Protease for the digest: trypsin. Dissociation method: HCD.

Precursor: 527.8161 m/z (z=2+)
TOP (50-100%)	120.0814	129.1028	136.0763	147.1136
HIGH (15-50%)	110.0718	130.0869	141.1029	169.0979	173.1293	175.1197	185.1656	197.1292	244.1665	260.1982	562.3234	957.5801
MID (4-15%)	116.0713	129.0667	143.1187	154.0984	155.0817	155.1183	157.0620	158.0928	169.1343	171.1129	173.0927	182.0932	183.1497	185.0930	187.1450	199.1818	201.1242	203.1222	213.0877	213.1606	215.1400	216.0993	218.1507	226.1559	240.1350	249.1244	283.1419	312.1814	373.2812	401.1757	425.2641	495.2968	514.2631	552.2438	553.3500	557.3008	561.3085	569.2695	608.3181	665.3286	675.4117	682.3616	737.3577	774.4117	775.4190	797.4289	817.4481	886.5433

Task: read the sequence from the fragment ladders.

A precursor at m/z 527.8161 with charge 2+ means a neutral mass of 1053.618 Da.

Starting from water plus a proton (19.018), the y series reads from the C-terminus:
y1 147.1136: +128.0958 = K
y2 260.1982: +113.0846 = L/I
y3 373.2812: +113.0830 = L/I
y ion 886.5433: +513.2621 = a gap that this step does not resolve
y ion 957.5801: +71.0368 = A
From: last y ion; to: whole peptide (MH+); difference: 97.04 = P

b series | from N-terminus | start H+ (1.007):
b2 169.0979: +168.0906 = a gap that could be A + P
b3 283.1419: +114.0440 = N
b ion 569.2695: +286.1276 = a gap that this step does not resolve
b ion 682.3616: +113.0921 = L/I
How far from the last b ion to MH+ minus water? 354.25 = a gap that this step does not resolve

From these steps alone: PAN[286.1276 Da]LLLK. Mass does not tell L from I, so L stands for either.

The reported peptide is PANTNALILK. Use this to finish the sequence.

TNA accounts for the 286.1276 gap (calc. 286.128).
The peptide's calculated mass is 1053.618 Da.

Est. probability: 0.99
What each peak is:
mz,ion
129.10,y1-18
130.09,y1-17
141.10,a2
147.11,y1
169.10,b2
260.20,y2
283.14,b3
373.28,y3
552.24,b6-17
569.27,b6
665.33,b7-17
682.36,b7
886.54,y8
957.58,y9